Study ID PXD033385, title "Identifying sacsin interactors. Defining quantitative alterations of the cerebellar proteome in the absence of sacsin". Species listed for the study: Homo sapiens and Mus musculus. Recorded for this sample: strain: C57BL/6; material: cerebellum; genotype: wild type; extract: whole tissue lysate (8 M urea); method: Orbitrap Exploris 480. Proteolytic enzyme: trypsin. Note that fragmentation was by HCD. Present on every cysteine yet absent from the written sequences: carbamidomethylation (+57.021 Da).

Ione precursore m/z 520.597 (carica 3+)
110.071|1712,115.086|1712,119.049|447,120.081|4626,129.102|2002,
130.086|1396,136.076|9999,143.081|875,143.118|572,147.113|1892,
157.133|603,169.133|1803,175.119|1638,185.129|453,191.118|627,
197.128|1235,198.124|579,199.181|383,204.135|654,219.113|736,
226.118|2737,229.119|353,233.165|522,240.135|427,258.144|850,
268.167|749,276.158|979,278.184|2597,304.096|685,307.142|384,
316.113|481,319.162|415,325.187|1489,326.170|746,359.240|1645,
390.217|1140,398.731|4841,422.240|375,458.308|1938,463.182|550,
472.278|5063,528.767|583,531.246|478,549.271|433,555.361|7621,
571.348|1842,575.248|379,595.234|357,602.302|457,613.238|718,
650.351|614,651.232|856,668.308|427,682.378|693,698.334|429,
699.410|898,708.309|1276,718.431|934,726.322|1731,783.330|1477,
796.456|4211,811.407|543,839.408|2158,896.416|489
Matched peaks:
472.278 → y4
398.731 → y7(2+)
120.081 → Imm-F
796.456 → y7
129.102 → y1-18
147.113 → y1
571.348 → y5
325.187 → int. PQV
130.086 → y1-17
390.217 → y7-17(2+)
276.158 → y2
699.410 → y6
258.144 → y2-18
268.167 → int. GIP
326.170 → int. PVE
219.113 → b2
682.378 → y6-17
304.096 → int. DMG
191.118 → a2
650.351 → int. PQVPVE
463.182 → b4
316.113 → int. AED
698.334 → y13-17(2+)
422.240 → int. PQVP
Proposed peptide: FAEDMGIPQVPVEK
Estimated confidence: almost certain
Other candidates: nothing close
Formula: C70H110N16O22S
Theoretical neutral mass: 1558.7701 Da
Explained intensity: 41%
Backbone bonds with an ion: 8 of 13
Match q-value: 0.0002
Protein's organism: Mus musculus
Order not fixed by the main ion series: F1-A2, E3-D4, M5-I7, P11-V12